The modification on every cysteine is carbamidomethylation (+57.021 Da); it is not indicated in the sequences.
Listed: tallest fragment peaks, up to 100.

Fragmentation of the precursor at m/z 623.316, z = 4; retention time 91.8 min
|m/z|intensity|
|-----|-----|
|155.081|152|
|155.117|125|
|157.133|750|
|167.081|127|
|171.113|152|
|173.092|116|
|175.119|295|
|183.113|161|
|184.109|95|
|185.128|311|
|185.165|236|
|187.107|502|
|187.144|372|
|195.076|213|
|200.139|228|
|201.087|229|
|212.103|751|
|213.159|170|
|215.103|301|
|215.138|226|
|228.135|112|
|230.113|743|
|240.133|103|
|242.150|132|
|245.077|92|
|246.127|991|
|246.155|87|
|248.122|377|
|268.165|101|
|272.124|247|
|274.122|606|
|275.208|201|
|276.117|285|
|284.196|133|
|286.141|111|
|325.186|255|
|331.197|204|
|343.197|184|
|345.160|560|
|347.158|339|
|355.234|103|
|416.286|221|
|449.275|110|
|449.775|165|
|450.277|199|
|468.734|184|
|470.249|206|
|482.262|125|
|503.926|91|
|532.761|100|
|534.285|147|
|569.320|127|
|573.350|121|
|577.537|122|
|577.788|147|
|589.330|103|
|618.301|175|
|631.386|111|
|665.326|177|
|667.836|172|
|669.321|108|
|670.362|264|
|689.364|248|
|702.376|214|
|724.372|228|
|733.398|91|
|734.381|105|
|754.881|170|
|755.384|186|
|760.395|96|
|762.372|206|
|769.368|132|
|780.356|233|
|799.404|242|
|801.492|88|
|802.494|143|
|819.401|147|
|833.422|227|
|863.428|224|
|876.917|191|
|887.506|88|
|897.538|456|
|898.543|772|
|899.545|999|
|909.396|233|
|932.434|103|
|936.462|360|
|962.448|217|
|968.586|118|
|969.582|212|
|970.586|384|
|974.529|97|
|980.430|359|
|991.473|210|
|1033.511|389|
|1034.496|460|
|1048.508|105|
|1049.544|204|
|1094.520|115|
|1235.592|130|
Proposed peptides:
  AIPNLTQDEMAEKIHETVSHAR	0.99
Theoretical neutral mass: 2489.2333 Da | Explained intensity: 19% | Bond coverage: 15 of 21 | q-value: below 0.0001 | Protein match: 2-isopropylmalate synthase (leuA, Q5LWC0) | Organism: Ruegeria pomeroyi | Neutral mass: 2489.235 Da | Stretches of unproven order: A1-I2, P3-L5, T6-Q7, A11-E12, S19-H20
Marked peaks: 157.13 a2, 175.12 y1, 185.13 b2, 246.16 y2, 468.73 y8²⁺, 470.25 y4, 569.32 y5, 589.33 y10²⁺, 670.36 y6, 689.36 y12²⁺, 754.88 y13²⁺, 755.38 y13²⁺ 13C, 769.37 y20³⁺, 799.40 y7, 819.40 y14²⁺, 876.92 y15²⁺, 932.43 y16-NH3²⁺, 936.46 y8, 991.47 y17²⁺, 1049.54 y9

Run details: Species listed for the study: Alteromonas macleodii and Ruegeria pomeroyi DSS-3. Digestion of the proteins employed trypsin. The spectra were recorded on Orbitrap Fusion.